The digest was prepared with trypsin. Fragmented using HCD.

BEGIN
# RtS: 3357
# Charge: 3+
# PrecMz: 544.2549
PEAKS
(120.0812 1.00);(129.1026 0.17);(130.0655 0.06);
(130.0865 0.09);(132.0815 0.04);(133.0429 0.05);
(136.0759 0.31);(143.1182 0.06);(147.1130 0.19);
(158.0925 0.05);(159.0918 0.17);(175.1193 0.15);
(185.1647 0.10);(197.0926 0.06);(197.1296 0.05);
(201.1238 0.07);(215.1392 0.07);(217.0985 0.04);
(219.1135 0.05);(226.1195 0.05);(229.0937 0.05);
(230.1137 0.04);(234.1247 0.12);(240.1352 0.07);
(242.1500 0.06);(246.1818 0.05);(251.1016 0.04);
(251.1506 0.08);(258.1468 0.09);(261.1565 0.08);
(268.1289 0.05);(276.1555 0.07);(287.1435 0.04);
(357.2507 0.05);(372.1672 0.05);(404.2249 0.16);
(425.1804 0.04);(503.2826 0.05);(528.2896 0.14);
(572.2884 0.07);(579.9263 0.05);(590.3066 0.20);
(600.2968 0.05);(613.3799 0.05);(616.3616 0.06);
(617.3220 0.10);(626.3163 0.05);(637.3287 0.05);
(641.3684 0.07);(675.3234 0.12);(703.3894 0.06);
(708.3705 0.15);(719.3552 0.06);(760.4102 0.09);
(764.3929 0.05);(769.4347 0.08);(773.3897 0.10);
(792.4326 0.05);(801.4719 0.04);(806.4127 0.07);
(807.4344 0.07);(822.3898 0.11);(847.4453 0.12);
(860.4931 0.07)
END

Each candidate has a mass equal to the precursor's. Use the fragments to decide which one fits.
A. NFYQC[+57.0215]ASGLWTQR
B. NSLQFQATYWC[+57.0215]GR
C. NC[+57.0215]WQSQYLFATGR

Which one? A, NFYQC[+57.0215]ASGLWTQR. Matching b and y ions: 7 for A, 1 for B and 3 for C.

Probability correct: 99%
Peak annotations:
mz,ion
120.0812,F immonium
133.0429,C(cam) immonium
136.0759,Y immonium
158.0925,y1-NH3+
159.0918,W immonium
175.1193,y1+
230.1137,int TQ
234.1247,a2+
240.1352,int SGL-H2O
258.1468,int SGL
287.1435,y4-NH3++
404.2249,y3+
425.1804,b3+
572.2884,y4-H2O+
590.3066,y4+
703.3894,y5+
760.4102,y6+
847.4453,y7+